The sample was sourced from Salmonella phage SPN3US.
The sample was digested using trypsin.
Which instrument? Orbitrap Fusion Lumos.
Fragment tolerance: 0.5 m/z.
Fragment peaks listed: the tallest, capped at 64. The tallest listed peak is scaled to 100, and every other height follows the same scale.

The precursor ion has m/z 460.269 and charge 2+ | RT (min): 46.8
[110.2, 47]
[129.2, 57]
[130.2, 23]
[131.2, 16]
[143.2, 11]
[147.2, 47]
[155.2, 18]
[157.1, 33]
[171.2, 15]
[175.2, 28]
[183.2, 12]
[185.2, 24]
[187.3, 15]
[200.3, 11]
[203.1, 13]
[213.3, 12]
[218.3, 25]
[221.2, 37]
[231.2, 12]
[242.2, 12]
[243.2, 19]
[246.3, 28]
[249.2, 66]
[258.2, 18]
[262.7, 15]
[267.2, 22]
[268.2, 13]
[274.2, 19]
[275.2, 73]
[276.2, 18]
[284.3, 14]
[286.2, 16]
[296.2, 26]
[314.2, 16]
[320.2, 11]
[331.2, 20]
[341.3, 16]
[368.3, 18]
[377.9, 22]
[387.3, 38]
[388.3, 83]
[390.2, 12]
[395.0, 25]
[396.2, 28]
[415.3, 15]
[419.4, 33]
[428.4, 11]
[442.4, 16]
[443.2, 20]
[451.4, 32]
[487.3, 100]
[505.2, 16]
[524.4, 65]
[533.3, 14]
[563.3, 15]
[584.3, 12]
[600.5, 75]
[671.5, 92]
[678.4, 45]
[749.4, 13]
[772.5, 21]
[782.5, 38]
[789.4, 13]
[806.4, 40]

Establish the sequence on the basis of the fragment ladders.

Since the precursor at m/z 460.269 has charge 2+, its neutral mass is 918.523 Da.

With water plus a proton (19.018) as the starting point, the y ladder from the C-terminus reads:
y1 147.2: +128.2 = K/Q
y2 218.3: +71.1 = A
y3 275.2: +56.9 = G
y4 388.3: +113.1 = L/I
y5 487.3: +99.0 = V
y6 600.5: +113.2 = L/I
y7 671.5: +71.0 = A
y8 772.5: +101.0 = T
From the final y ion to the whole peptide (MH+): 147.0 = perhaps F, or M(+15.99)

Here is the b series, read from the N-terminus and starting from a proton (1.007):
b2 249.2: +248.2 = a gap that fits F + T, or M(+15.99) + T (order open)
b3 320.2: +71.0 = A

Reading, N- to C-terminus: <147.0>TALVLGA(K/Q) (unresolved stretches are given as masses). Read L as L or I.

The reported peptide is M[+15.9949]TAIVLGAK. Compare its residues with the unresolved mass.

147.0: M[+15.9949], 147.035 by calculation
Its calculated mass is 918.521 Da, and the precursor gives 918.523.

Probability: 99%
Peaks accounted for:
129.2 y1-H2O+
147.2 y1+
218.3 y2+
221.2 a2+
231.2 b2-H2O+
249.2 b2+
258.2 y3-NH3+
275.2 y3+
320.2 b3+
388.3 y4+
415.3 b4-H2O+
451.4 prec-H2O++
487.3 y5+
600.5 y6+
671.5 y7+
772.5 y8+